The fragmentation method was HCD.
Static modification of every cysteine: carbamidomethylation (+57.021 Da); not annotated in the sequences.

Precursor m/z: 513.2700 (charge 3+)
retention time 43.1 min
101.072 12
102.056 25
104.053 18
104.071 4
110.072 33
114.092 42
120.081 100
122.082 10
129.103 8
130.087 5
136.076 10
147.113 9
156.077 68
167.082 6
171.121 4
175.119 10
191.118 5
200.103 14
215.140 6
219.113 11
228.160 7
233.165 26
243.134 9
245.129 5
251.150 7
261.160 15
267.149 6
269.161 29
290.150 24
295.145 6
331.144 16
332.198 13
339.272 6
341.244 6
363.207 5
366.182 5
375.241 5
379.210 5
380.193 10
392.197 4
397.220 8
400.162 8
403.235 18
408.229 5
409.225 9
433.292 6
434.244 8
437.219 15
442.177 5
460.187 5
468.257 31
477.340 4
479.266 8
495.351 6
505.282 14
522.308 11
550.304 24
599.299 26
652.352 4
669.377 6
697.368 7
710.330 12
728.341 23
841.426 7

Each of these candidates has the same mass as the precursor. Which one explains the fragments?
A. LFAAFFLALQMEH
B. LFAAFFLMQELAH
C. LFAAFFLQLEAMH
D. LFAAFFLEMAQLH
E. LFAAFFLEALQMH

D. A count of matched b and y ions gives 8 for A, 8 for B, 8 for C, 12 for D and 9 for E.

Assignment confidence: 99%
Ion assignments: immonium Q at 101.072; immonium E at 102.056; immonium M at 104.053; immonium H at 110.072; immonium F at 120.081; y1 at 156.077; FA-CO internal at 191.118; AQ internal at 200.103; LE-CO internal at 215.140; FA internal at 219.113; a2 at 233.165; LE internal at 243.134; y2-H2O at 251.150; b2 at 261.160; FF-CO internal at 267.149; y2 at 269.161; FAA internal at 290.150; FF internal at 295.145; MAQ internal at 331.144; b3 at 332.198; AFF internal at 366.182; a4 at 375.241; y3-H2O at 379.210; y3-NH3 at 380.193; y3 at 397.220; b4 at 403.235; FFL internal at 408.229; FAAF internal at 437.219; EMAQ internal at 460.187; y4 at 468.257; AFFL internal at 479.266; a5 at 522.308; b5 at 550.304; y5 at 599.299; a6 at 669.377; b6 at 697.368; y6-H2O at 710.330; y6 at 728.341; y7 at 841.426